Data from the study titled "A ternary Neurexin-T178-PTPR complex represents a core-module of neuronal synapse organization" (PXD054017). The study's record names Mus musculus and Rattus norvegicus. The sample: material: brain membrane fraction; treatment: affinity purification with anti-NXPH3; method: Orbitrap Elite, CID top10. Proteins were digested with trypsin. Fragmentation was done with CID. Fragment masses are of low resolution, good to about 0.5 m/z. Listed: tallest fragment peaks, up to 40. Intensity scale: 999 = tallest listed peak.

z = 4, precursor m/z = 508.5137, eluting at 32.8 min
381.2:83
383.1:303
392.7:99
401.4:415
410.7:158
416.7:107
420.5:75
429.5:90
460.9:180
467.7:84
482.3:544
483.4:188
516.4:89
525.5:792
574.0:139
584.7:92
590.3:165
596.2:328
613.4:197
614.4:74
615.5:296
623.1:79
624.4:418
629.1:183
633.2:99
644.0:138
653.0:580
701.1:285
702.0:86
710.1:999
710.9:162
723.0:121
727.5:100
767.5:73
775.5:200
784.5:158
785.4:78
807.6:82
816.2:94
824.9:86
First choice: RPHRPFEEPTGNMVHVK (0.99)
Formula: C89H139N29O24S
Cleavages seen: 9 of 16
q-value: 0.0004
Precursor neutral mass: 2030.026 Da
Order not fixed by the main ion series: R1-E7, V16-K17
Annotated peaks: 710.1 is b12²⁺, 525.5 is b8²⁺, 653.0 is b11²⁺, 482.3 is y4, 624.4 is b10²⁺, 596.2 is b15³⁺, 383.1 is y3, 615.5 is b10-H2O²⁺, 775.5 is b13²⁺, 613.4 is y5, 483.4 is y4 isotope, 460.9 is b7²⁺, 784.5 is y7, 574.0 is b9²⁺, 727.5 is y6, 516.4 is b8-H2O²⁺, 824.9 is b14²⁺, 785.4 is y7 isotope, 614.4 is y5 isotope, 767.5 is y7-NH3